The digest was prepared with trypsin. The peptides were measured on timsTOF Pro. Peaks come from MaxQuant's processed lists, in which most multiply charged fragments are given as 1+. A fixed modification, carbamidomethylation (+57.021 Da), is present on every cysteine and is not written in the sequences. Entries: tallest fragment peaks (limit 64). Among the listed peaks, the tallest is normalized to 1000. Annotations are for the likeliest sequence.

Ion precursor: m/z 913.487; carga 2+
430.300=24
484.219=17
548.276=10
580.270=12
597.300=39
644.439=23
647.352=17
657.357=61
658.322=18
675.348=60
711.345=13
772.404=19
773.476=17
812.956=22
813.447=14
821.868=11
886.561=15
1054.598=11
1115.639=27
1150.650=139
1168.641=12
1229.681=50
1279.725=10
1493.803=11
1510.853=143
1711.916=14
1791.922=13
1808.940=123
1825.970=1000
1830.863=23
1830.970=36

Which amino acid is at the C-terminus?
K, lysine.

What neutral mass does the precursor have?
By the relation M = (m/z − 1.00728) × 2, M is 1824.959 Da.

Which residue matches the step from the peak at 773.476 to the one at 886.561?
gap=113.085; residue=leucine or isoleucine (L/I); residue mass=113.084

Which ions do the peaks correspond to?
| m/z | ion |
|---|---|
| 430.300 | y4 |
| 644.439 | y5 |
| 773.476 | y6 |
| 886.561 | y7 |
| 1115.639 | y9 |
| 1229.681 | y10 |
| 1510.853 | y13 |
| 812.956 | y14++ |
| 1711.916 | y15 |
| 484.219 | b5 |
| 597.300 | b6 |
| 711.345 | b7 |
| 1493.803 | y13-NH3 |
| 580.270 | b6-NH3 |
| 1825.970 | precursor |

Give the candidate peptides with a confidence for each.
NSNPALNDNLEK(+86.04)GLLK [0.90]